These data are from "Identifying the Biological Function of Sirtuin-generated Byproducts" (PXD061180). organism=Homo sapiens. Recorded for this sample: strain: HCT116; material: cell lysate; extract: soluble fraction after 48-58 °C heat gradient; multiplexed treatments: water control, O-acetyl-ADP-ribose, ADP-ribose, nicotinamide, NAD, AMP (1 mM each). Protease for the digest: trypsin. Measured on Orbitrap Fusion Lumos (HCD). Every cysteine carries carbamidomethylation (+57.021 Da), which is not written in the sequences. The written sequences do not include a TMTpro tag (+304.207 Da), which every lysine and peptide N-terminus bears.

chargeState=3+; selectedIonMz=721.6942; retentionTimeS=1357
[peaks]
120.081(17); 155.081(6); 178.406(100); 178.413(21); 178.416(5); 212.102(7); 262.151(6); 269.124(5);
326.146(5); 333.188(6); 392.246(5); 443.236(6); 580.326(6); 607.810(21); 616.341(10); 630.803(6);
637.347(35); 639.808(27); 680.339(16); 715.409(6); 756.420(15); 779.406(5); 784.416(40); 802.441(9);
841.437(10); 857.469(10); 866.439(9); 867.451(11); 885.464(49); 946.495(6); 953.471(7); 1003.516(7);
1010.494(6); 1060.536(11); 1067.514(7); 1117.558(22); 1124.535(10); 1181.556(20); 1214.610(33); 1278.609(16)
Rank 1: STSGFTPGGGGSSVSM(ox)IASR, probability 99%
Mods: oxidation on M16; Elemental formula: C83[13C]7H148N24[15N]2O33S; Calculated mass: 2162.0598 Da; Matched intensity: 77%; Cleavages seen: 15 of 19; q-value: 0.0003; Taxon: Homo sapiens; Termini: one end was not made by the enzyme; Residues whose order the peaks leave open: T2-S3, S15-I17, S19-R20
Peak labels: y2 (262.151); y3 (333.188); y6 (680.339); y7 (779.406); y8 (866.439); y9 (953.471); y10 (1010.494); y11 (1067.514); y12 (1124.535); y13 (1181.556); y14 (1278.609); y14^2+ (639.808); b1 (392.246); b3 (580.326); b4 (637.347); b5 (784.416); b6 (885.464); y6-CH4SO (616.341); y7-CH4SO (715.409); y8-CH4SO (802.441); y10-CH4SO (946.495); y11-CH4SO (1003.516); y12-CH4SO (1060.536); y13-CH4SO (1117.558); y14-CH4SO (1214.610); y14-CH4SO^2+ (607.810); y14-H2O^2+ (630.803); b6-H2O (867.451); a5 (756.420); a6 (857.469); int PG (155.081); int PGG (212.102); int PGGG (269.124); int PGGGG (326.146); imm F (120.081)